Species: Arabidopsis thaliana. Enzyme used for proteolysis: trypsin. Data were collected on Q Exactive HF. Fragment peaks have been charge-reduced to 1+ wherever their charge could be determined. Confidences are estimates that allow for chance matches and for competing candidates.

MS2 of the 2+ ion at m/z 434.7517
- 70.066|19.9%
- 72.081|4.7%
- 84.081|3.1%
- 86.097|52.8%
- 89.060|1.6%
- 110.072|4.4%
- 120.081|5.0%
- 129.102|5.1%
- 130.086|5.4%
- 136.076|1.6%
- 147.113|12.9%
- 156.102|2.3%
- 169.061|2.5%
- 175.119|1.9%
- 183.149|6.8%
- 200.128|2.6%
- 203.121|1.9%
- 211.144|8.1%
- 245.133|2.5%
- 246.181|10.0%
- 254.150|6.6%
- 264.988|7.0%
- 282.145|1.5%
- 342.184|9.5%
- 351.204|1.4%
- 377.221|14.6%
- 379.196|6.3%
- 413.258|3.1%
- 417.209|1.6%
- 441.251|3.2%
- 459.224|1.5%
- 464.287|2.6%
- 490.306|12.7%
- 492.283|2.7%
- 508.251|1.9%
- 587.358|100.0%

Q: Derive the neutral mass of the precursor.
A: 867.489 Da, the result of (m/z minus 1.00728) times 2.

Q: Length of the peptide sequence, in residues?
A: 8 residues.

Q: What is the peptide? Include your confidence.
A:
#1 [-17.0265]-QGLPLMVK (very strong, 99%)

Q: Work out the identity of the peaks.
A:
y5: 587.358
imm. L/I: 86.097
imm. P: 70.066
y3: 377.221
y1: 147.113
y4: 490.306
y2: 246.181
int PLM: 342.184
int LP: 211.144
int LP-CO: 183.149
a3: 254.150
b4: 379.196
y1-NH3: 130.086
y1-H2O: 129.102
imm. V: 72.081
int PLMV: 441.251
imm. K-NH3: 84.081
b5: 492.283
a5: 464.287
b2: 169.061
int LM: 245.133
b3: 282.145
a4: 351.204

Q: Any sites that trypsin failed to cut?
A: It has none.

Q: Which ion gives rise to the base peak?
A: The ion observed at m/z 587.358 is y5. It represents the last 5 residues (PLMVK), charge 1+.

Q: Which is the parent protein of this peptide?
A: UDP-glucuronic acid decarboxylase 2 (UXS2, Q9LZI2), residues 412 to 419 (other genes whose proteins hold it: 6).